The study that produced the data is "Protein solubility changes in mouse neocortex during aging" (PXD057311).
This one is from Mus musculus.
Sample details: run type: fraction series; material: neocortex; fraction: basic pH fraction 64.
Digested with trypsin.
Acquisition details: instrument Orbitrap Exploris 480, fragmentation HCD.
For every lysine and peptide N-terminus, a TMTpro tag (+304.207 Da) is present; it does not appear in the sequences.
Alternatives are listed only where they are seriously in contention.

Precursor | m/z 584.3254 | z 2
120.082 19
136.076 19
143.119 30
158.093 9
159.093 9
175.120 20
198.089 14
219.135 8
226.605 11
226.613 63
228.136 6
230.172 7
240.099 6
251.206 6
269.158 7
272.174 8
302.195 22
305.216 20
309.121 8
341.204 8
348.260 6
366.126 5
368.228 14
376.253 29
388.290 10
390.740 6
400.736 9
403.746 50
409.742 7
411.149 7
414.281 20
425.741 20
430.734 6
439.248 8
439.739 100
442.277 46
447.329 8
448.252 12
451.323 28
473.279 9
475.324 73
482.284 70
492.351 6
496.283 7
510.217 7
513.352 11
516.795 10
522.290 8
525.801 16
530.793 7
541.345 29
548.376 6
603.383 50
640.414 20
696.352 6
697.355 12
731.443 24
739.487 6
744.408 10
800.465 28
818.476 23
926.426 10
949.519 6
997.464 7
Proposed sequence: AVQQSMLS (prob. 98%)
Mods: only the fixed ones
Chemical formula: C43[13C]7H87N11[15N]2O16S
Share of listed intensity explained: 24%
Bond coverage: 6 of 7
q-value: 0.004
From protein: Tax1-binding protein 3 (Tax1bp3, Q9DBG9)
Protein positions: 117-124
Precursor neutral mass: 1166.636 Da
Interpreted peaks:
120.082 19 n/a
136.076 19 n/a
143.119 30 n/a
158.093 9 n/a
159.093 9 n/a
175.120 20 n/a
198.089 14 n/a
219.135 8 y2
226.605 11 n/a
226.613 63 n/a
228.136 6 n/a
230.172 7 n/a
240.099 6 n/a
251.206 6 n/a
269.158 7 n/a
272.174 8 n/a
302.195 22 n/a
305.216 20 whole tag
309.121 8 n/a
341.204 8 n/a
348.260 6 a1
366.126 5 n/a
368.228 14 n/a
376.253 29 b1
388.290 10 n/a
390.740 6 n/a
400.736 9 n/a
403.746 50 n/a
409.742 7 n/a
411.149 7 n/a
414.281 20 n/a
425.741 20 n/a
430.734 6 n/a
439.248 8 n/a
439.739 100 n/a
442.277 46 n/a
447.329 8 a2
448.252 12 n/a
451.323 28 n/a
473.279 9 n/a
475.324 73 b2
482.284 70 n/a
492.351 6 n/a
496.283 7 n/a
510.217 7 n/a
513.352 11 n/a
516.795 10 n/a
522.290 8 n/a
525.801 16 n/a
530.793 7 n/a
541.345 29 n/a
548.376 6 n/a
603.383 50 b3
640.414 20 n/a
696.352 6 n/a
697.355 12 n/a
731.443 24 b4
739.487 6 n/a
744.408 10 n/a
800.465 28 b5-H2O
818.476 23 b5
926.426 10 n/a
949.519 6 b6
997.464 7 n/a